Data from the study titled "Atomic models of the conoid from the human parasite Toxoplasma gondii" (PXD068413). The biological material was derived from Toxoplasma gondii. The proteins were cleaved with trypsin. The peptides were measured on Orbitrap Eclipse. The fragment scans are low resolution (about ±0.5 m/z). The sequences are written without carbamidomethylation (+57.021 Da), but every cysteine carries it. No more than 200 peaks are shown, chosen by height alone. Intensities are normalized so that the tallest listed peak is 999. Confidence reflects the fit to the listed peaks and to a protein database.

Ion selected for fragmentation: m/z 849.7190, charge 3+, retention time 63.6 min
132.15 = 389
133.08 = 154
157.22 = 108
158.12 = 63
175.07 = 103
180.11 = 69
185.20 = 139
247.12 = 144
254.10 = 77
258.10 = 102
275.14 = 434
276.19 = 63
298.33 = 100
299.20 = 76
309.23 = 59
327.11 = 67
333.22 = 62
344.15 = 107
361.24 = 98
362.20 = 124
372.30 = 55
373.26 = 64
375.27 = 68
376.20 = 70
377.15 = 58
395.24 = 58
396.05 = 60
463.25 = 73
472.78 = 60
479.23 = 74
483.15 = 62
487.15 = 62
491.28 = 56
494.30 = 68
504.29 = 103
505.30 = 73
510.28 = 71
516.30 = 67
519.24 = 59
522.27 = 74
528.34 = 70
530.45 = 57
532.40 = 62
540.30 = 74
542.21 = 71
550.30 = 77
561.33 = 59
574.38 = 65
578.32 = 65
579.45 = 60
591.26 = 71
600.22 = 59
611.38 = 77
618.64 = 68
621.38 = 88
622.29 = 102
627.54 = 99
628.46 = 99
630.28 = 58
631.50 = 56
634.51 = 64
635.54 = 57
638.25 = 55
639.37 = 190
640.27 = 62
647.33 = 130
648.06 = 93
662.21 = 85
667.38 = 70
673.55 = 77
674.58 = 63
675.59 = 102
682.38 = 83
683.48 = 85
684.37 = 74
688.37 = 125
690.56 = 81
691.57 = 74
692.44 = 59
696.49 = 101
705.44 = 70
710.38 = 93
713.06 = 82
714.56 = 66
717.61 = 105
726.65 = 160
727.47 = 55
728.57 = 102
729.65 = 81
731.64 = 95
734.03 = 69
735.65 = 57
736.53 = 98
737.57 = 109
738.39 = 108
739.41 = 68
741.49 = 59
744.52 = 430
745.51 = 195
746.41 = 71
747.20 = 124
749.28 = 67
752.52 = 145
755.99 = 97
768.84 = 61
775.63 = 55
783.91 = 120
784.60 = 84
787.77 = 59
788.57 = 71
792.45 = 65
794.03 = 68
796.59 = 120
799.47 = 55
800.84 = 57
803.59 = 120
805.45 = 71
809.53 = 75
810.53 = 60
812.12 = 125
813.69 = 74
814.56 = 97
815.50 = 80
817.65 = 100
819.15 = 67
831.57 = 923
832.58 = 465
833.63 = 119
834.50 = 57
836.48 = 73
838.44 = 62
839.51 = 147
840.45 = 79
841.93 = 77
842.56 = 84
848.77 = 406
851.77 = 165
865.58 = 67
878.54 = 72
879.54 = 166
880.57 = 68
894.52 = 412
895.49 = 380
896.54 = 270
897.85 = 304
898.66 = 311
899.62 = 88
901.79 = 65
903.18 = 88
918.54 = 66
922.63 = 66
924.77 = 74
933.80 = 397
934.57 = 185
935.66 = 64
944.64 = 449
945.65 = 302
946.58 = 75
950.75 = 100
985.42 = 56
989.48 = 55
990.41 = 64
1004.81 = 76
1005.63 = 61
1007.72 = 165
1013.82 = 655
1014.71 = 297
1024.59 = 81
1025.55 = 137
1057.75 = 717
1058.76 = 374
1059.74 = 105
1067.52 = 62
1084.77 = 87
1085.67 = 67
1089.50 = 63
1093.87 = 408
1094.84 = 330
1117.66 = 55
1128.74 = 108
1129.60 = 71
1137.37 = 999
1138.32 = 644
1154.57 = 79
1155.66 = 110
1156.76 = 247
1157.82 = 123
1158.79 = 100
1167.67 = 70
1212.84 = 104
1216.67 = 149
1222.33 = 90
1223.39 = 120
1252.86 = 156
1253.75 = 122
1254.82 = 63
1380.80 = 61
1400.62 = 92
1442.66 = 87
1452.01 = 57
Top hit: NCSCCAVEDASHVLISPNASISR - firm
Elemental formula: C101H167N33O38S3
Theoretical neutral mass: 2546.1312 Da
Explained intensity: 34%
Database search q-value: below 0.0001
Species: Toxoplasma gondii
Order not fixed by the main ion series: V7-D9, S11-H12, P17-S20, I21-R23
Annotation:
* 375.27 = y3
* 744.52 = y7
* 831.57 = y8
* 944.64 = y9
* 1057.75 = y10
* 1156.76 = y11
* 1380.80 = y13
* 726.65 = y14(2+)
* 897.85 = y17(2+)
* 933.80 = y18(2+)
* 1013.82 = y19(2+)
* 1093.87 = y20(2+)
* 1137.37 = y21(2+)
* 812.12 = y22(3+)
* 275.14 = b2
* 362.20 = b3
* 522.27 = b4
* 682.38 = b5
* 696.49 = b12(2+)
* 157.22 = y1-H2O
* 814.56 = y8-NH3
* 247.12 = a2
* 647.33 = y6 or y12(2+)
* 745.51 = y7 M+1
* 832.58 = y8 M+1
* 945.65 = y9 M+1
* 1058.76 = y10 M+1
* 1157.82 = y11 M+1